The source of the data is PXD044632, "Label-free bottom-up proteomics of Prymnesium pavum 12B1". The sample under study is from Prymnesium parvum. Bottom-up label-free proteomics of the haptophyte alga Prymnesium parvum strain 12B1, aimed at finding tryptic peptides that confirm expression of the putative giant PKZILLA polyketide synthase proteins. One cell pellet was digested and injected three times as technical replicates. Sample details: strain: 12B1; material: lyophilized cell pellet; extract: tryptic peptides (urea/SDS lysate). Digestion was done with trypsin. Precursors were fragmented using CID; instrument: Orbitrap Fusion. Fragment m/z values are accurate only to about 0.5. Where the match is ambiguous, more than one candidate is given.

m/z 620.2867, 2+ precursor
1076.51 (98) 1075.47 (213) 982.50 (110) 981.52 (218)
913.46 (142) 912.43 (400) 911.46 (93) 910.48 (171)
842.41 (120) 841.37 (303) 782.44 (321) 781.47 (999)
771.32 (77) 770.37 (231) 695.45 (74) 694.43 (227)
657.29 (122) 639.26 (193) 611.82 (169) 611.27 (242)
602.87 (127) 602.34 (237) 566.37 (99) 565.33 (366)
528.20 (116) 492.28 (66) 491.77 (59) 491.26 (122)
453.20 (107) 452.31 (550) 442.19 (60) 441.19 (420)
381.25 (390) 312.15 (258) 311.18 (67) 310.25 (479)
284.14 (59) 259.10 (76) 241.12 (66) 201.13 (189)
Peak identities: 781.47 (y7) | 452.31 (y4) | 310.25 (y2) | 441.19 (b4-H2O) | 912.43 (b9-H2O) | 381.25 (y3) | 565.33 (y5) | 782.44 (y7 iso1) | 841.37 (b8-H2O) | 312.15 (b3-H2O) | 611.27 (parent-H2O^2+) | 770.37 (b7-H2O) | 694.43 (y6) | 981.52 (y9) | 1075.47 (b10-H2O) | 910.48 (y8) | 913.46 (b9-H2O iso1) | 657.29 (b6-H2O) | 491.26 (y9^2+) | 842.41 (b8-H2O iso1) | 528.20 (b5-H2O) | 982.50 (y9 iso1) | 453.20 (y4 iso1) | 566.37 (y5 iso1) | 1076.51 (b10-H2O iso1) | 911.46 (y8 iso1) | 771.32 (b7-H2O iso1) | 259.10 (b2) | 695.45 (y6 iso1) | 241.12 (b2-H2O)
Top candidate: EEAESEIAAYK
Confidence in the match: 0.99
Calculated monoisotopic mass: 1238.5667 Da
Precursor mass error: -6.3 ppm
Matched intensity: 85%
From protein: V-type proton ATPase subunit G (AB1Y20_000924, A0AB34K674)
Protein positions: 62-72
Species: Prymnesium parvum
Order taken from the database: Y10-K11